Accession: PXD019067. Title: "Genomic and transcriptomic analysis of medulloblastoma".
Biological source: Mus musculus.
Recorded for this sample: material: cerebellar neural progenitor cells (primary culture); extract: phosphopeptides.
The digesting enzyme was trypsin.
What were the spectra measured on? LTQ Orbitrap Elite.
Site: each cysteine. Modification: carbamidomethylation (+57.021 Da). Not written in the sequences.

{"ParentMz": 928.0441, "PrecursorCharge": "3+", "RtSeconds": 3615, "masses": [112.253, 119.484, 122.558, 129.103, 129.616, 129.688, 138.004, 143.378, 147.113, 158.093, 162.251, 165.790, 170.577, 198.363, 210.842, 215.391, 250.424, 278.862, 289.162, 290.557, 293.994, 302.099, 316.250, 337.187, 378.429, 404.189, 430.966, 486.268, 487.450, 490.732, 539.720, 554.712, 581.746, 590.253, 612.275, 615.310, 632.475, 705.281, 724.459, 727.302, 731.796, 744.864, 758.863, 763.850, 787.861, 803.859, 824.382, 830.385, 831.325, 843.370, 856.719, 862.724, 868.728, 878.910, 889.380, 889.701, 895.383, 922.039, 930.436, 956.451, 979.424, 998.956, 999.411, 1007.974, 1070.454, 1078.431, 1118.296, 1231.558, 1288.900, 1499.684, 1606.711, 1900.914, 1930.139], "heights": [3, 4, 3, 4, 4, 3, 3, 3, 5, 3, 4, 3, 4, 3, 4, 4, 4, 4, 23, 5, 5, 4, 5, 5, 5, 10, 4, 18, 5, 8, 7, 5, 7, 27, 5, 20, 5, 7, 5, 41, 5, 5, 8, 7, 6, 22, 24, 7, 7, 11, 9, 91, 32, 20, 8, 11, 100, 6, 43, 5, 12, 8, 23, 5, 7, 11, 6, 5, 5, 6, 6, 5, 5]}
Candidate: DGAERES(+79.97)PRPPAAAEAPAGS(+79.97)DGEDGGR
Est. probability: 90%
Other possibilities: -
Mods: phosphorylation on S7 and phosphorylation on S20
Formula: C104H166N36O50P2
Calculated monoisotopic mass: 2781.1029 Da
Precursor error: +2.7 ppm
Share of listed intensity explained: 49%
Bonds covered: 8 of 26
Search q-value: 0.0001
From protein: La-related protein 1 (Larp1, Q6ZQ58)
Position in protein: 62-88
Precursor neutral mass: 2781.110 Da
Ions assigned:
y3+ 289.162
y4+ 404.189
y6+ 590.253
y7+ 705.281
y20++ 979.424
y26+++ 889.701
b9+ 1078.431
b9++ 539.720
b16++ 843.370
y1-NH3+ 158.093
y9-H3PO4+ 831.325
y11-H3PO4+ 999.411
y12-H3PO4+ 1070.454
y18-H3PO4+ 1606.711
y18-H3PO4++ 803.859
y20-H3PO4++ 930.436
b7-H3PO4+ 727.302
b9-H3PO4++ 490.732
b15-H3PO4++ 758.863
precursor-H3PO4+++ 895.383
precursor-H2O+++ 922.039
int DGE 302.099
int PPAA 337.187